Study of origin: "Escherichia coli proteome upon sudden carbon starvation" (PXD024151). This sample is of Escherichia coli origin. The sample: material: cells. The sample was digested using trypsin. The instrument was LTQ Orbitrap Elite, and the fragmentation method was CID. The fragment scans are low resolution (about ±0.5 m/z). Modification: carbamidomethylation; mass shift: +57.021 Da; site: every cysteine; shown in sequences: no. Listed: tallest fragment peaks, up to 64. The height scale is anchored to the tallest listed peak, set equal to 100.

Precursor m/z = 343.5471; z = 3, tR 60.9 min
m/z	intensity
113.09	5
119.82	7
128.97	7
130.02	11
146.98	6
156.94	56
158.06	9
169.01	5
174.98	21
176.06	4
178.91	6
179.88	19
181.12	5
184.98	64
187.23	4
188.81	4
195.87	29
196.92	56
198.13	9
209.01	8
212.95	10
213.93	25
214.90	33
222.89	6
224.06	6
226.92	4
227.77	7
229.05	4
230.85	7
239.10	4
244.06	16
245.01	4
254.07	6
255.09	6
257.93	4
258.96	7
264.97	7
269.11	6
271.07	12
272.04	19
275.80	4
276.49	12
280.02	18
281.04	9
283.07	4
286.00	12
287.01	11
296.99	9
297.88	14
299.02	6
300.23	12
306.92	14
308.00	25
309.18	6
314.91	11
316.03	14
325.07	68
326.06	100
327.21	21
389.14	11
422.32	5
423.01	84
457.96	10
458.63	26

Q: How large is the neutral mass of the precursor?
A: From (m/z − 1.00728) × 3 we get 1027.619 Da.

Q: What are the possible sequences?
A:
  LAIRDALTR (prob. 99%)

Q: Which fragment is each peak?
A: a2+ or y1-H2O+ (156.94); y1+ (174.98); b2+ (184.98); y3+ (389.14); y7++ (423.01)

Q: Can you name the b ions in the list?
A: b2.

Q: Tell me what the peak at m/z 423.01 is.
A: The ion observed at m/z 423.01 is y7++. It represents the last 7 residues (IRDALTR), charge 2+.

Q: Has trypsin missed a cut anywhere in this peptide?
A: Uncut after R4; total 1.